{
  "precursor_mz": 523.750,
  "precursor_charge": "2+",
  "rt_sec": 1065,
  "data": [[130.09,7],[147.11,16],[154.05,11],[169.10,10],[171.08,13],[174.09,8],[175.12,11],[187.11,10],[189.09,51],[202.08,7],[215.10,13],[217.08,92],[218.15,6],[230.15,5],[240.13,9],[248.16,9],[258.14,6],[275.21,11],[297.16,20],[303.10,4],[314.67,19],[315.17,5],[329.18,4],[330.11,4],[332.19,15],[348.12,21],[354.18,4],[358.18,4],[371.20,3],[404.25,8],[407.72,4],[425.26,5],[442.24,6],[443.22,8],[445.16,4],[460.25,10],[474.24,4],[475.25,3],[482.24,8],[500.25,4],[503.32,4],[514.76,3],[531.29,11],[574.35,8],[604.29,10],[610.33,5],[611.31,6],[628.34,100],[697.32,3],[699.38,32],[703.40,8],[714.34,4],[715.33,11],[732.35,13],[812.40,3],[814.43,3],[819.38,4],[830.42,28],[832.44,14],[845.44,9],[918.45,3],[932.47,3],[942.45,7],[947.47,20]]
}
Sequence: SEMAPAQGQK (confidence 99%)
PTMs: none; Bonds covered: 7 of 9; Organism: Mus musculus; Precursor neutral mass: 1045.485 Da; Stretches of unproven order: S1-E2, G8-Q9
Identified fragments: y1-NH3 = 130.09 | y1 = 147.11 | AP internal = 169.10 | a2 = 189.09 | b2 = 217.08 | APA internal = 240.13 | y2-NH3 = 258.14 | PAQ internal = 297.16 | y6²⁺ = 314.67 | y3-NH3 = 315.17 | b3-H2O = 330.11 | y3 = 332.19 | b3 = 348.12 | PAQG internal = 354.18 | y4-H2O = 442.24 | y4-NH3 = 443.22 | y4 = 460.25 | PAQGQ internal = 482.24 | y5 = 531.29 | y6-NH3 = 611.31 | y6 = 628.34 | y7 = 699.38 | y8 = 830.42
Apparently also in the isolation window: VDEEAVEKK [z=2] - b2 = 215.10 | y2 = 275.21 | y3 = 404.25 | y4 = 503.32 | y5 = 574.35 | y6 = 703.40 | y7 = 832.44 | y8 = 947.47

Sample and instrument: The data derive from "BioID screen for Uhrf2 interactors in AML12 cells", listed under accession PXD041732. The analysed material came from Mus musculus. Conditions of this sample: strain: AML12; material: hepatocyte cell line cells; genotype: doxycycline-inducible Uhrf2-BioID; treatment: doxycycline + MG-132; dose: doxycycline 10 ug/ml, MG-132 5 uM; medium: DMEM, 10% FBS, 1% penicillin/streptomycin, 50 uM biotin; extract: streptavidin pull-down of biotinylated proteins. Protease for the digest: trypsin. Source instrument: Q Exactive HF.